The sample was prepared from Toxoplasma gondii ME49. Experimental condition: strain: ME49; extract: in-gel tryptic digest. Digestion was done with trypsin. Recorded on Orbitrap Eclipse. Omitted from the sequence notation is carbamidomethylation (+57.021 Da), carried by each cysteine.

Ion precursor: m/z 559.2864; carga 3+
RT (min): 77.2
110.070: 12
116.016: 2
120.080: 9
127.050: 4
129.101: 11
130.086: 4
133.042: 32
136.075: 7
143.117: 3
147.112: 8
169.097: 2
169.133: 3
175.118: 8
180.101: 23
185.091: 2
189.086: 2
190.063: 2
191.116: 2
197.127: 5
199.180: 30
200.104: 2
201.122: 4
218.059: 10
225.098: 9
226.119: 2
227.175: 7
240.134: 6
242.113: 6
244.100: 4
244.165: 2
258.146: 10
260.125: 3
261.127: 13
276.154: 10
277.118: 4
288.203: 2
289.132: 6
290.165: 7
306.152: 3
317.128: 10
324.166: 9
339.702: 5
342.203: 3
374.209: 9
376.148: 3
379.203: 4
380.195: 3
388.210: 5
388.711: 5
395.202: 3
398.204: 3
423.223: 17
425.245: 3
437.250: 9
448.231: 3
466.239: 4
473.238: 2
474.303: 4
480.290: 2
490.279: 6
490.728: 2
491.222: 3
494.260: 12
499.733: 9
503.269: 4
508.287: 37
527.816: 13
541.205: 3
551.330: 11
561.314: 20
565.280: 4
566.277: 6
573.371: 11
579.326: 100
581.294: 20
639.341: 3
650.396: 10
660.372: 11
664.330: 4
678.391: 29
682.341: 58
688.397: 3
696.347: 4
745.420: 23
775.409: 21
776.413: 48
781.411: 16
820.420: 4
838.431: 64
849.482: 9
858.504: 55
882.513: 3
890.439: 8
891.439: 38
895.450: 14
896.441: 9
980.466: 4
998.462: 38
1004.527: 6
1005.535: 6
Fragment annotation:
147.112,y1 +K
276.154,y2 +E
423.223,y3 +F
494.260,y4 +A
581.294,y5 +S
682.341,y6 +T
781.411,y7 +V
998.462,y9 +CG
499.733,y9 2+
225.098,b2 +HS
324.166,b3 +V
437.250,b4 +L
508.287,b5 +A
579.326,b6 +A
290.165,b6 2+
678.391,b7 +V
339.702,b7 2+
838.431,b8 +C
895.450,b9 +G
448.231,b9 2+
129.101,y1-H2O
130.086,y1-NH3
258.146,y2-H2O
664.330,y6-H2O
980.466,y9-H2O
490.728,y9-H2O 2+
491.222,y9-NH3 2+
306.152,b3-H2O
490.279,b5-H2O
561.314,b6-H2O
660.372,b7-H2O
820.420,b8-H2O
480.290,a5
551.330,a6
650.396,a7
189.086,internal TS
190.063,internal CG-CO
201.122,internal VT
218.059,internal CG
242.113,internal TSA-H2O
260.125,internal TSA
277.118,internal FE
317.128,internal VCG
110.070,immonium H
120.080,immonium F
133.042,immonium C(cam)
First choice: HSVLAAVCGVTSAFEK - 0.99
Modified residues: only the fixed ones; Calculated monoisotopic mass: 1674.8399 Da; Precursor error: -1.5 ppm; Cleavages seen: 14 of 15; From protein: protein disulfide-isomerase (TGME49_224060, A0A125YVC1); Protein positions: 381-396; Species: Toxoplasma gondii; Neutral mass: 1674.837 Da